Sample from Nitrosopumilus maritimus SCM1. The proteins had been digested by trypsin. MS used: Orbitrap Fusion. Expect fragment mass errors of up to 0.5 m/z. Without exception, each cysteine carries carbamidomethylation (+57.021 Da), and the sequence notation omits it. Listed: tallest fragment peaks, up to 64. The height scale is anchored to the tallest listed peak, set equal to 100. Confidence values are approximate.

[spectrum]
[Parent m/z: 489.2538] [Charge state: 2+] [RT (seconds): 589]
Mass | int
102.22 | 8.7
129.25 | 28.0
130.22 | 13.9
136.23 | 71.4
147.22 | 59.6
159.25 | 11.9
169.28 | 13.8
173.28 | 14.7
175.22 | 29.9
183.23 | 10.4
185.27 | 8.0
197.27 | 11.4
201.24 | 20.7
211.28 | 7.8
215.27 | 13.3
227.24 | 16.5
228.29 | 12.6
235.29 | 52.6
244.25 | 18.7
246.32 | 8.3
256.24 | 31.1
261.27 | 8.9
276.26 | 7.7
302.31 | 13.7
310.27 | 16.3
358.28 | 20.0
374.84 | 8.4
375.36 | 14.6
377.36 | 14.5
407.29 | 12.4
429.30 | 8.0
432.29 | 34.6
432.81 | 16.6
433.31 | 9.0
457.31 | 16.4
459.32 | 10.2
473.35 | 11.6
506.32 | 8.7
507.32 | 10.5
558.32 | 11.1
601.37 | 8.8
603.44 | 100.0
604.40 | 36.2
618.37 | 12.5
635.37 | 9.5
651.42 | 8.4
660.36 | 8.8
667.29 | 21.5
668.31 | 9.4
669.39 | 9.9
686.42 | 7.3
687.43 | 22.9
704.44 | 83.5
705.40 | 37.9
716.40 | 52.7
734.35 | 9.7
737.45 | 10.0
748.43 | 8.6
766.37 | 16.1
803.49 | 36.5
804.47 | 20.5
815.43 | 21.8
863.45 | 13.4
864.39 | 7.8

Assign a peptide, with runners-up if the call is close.
SSVTPEMVK
Reliability: 99%
Also possible: none close

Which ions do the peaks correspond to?
603.44 is y5, 704.44 is y6, 147.22 is y1, 705.40 is y6 iso1, 803.49 is y7, 604.40 is y5 iso1, 256.24 is b3-H2O, 175.22 is b2, 687.43 is y6-NH3, 804.47 is y7 iso1, 375.36 is b4, 377.36 is y3, 302.31 is y5(2+), 601.37 is b6, 506.32 is y4, 246.32 is y2, 686.42 is y6-H2O

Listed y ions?
y1, y2, y3, y4, y5, y6 and y7.

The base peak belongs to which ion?
m/z 603.44 is due to y5, that is, the last 5 residues (PEMVK), charge 1+.